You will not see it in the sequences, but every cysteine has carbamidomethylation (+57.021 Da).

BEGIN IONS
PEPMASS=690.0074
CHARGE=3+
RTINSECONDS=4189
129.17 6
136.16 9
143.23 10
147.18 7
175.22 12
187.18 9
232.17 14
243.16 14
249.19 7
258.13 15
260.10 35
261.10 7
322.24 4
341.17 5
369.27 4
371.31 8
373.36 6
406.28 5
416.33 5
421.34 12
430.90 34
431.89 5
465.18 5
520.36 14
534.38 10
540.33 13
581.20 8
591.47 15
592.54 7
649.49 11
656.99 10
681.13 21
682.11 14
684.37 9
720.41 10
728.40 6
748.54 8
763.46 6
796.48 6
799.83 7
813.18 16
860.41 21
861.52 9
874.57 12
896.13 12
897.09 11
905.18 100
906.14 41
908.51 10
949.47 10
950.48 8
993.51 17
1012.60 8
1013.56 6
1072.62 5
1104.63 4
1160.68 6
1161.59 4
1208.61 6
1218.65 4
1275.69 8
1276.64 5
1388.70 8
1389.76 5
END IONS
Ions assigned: y1 at 175.22 | y3 at 373.36 | y3^2 at 187.18 | y4 at 520.36 | y5 at 591.47 | y7 at 763.46 | y8 at 860.41 | y8^2 at 430.90 | y10 at 1160.68 | y11 at 1275.69 | y12 at 1388.70 | y14^2 at 813.18 | y16^2 at 905.18 | b2 at 260.10 | b5 at 581.20 | b8 at 908.51 | b10 at 1208.61 | y16-H2O^2 at 896.13 | a2 at 232.17 | a4 at 416.33 | p-H2O^3 at 684.37 | y5 isotope at 592.54 | y8 isotope at 861.52 | y10 isotope at 1161.59 | y11 isotope at 1276.64 | y12 isotope at 1389.76
Peptide: VCPSHVLDFH(+15.99)PGDAFVVR [strong]
Modified residues: oxidation on H10
Elemental formula: C93H138N26O26S
Calculated mass: 2066.9996 Da
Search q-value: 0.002
Stretches of unproven order: V1-C2, P3-S4, F9-H10, G12-D13

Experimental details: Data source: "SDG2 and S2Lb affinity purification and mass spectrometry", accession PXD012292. Origin (species): Arabidopsis thaliana. Conditions of this sample: material: seedlings; time: 10 days old. The protein sample was treated with trypsin for digestion. MS used: Orbitrap Fusion. Fragment masses are of low resolution, good to about 0.5 m/z.